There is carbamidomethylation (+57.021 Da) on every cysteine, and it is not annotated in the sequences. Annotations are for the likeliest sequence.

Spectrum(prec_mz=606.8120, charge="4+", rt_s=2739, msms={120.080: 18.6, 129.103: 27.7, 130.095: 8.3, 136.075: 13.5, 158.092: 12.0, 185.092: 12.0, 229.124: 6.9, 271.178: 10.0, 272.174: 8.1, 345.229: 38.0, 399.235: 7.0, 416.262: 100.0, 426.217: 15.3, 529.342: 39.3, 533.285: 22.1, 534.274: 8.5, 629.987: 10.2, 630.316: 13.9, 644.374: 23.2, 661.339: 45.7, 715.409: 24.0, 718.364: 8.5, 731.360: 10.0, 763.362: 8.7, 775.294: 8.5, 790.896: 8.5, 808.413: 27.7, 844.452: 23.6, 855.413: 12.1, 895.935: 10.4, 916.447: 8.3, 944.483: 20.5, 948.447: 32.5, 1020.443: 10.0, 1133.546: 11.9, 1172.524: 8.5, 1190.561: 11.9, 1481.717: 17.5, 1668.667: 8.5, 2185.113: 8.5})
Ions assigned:
136.075 immonium Y
158.092 y(1)-NH3
271.178 y(2)-NH3
345.229 y(3)
399.235 y(4)-NH3
416.262 y(4)
529.342 y(5)
644.374 y(6)
715.409 y(7)
763.362 b(6)
790.896 b(13) 2+
844.452 y(8)
855.413 b(14) 2+
948.447 b(16) 2+
1481.717 b(12)
Top hit: VKYENELSM[+15.9949]RQSVEADIAGLR (0.90)
Modifications: oxidation on M9; Calculated mass: 2423.2115 Da; Precursor mass error: +3.1 ppm; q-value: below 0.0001; Measured neutral mass: 2423.219 Da; Residues whose order the peaks leave open: V1-E6, L7-S12, G19-R21

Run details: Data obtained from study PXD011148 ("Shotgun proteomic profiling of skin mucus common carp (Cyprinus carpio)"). Organism: Cyprinus carpio. Conditions of this sample: material: skin mucus; treatment: Ichthyophthirius multifiliis exposure by cohabitation; time: 1 day post-exposure; group: exposed 1 day. Proteolytic enzyme: trypsin. Mass spectrometer: TripleTOF 5600.